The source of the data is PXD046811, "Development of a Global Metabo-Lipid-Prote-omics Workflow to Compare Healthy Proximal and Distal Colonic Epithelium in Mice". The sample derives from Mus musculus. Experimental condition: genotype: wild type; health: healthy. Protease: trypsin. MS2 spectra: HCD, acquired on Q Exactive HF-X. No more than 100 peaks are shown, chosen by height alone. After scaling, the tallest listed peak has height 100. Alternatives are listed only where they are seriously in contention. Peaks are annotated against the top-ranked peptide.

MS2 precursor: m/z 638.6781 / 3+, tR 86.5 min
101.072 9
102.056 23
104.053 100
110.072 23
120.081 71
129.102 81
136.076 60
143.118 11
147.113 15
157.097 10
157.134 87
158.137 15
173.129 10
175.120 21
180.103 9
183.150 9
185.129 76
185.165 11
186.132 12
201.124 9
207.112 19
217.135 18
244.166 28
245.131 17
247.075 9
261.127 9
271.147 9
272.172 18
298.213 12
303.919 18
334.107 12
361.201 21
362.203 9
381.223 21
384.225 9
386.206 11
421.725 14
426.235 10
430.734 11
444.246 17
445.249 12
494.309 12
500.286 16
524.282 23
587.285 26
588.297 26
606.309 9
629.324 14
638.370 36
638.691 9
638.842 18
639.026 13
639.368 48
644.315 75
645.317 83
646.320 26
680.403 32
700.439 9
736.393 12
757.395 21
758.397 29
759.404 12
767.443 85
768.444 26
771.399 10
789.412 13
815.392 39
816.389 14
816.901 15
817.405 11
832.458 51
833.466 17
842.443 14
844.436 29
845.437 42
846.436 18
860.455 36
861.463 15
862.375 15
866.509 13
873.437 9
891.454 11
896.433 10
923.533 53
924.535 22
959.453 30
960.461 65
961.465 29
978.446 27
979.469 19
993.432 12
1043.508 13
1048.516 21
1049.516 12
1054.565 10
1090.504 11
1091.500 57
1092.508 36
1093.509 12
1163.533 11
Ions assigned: 147.113 = y1+, 244.166 = y2+, 381.223 = y3+, 494.309 = y4+, 680.403 = y6+, 767.443 = y7+, 384.225 = y7++, 866.509 = y8+, 923.533 = y9+, 1054.565 = y10+, 444.246 = b4+, 789.412 = b7+, 860.455 = b8+, 430.734 = b8++, 1048.516 = b10+, 129.102 = y1-H2O+, 426.235 = b4-H2O+, 771.399 = b7-H2O+, 386.206 = b7-H2O++, 842.443 = b8-H2O+, 421.725 = b8-H2O++, 758.397 = b15-H2O++, 832.458 = a8+, 104.053 = M immonium, 110.072 = H immonium, 120.081 = F immonium, 768.444 = y7+ isotope, 833.466 = a8+ isotope, 861.463 = b8+ isotope, 924.535 = y9+ isotope, 1049.516 = b10+ isotope
Candidates:
1. DSKLPFTAMGVSSVIHPK | 99%
Chemical formula: C86H140N22O25S
Species: Mus musculus
Residues whose order the peaks leave open: D1-L4, P5-T7, S13-V14
Likely interfering peptide: ALMDSLGPEWR [z=2] - 175.120 = y1+, 185.129 = b2+, 361.201 = y2+, 644.315 = y5+, 757.395 = y6+, 844.436 = y7+, 959.453 = y8+, 1090.504 = y9+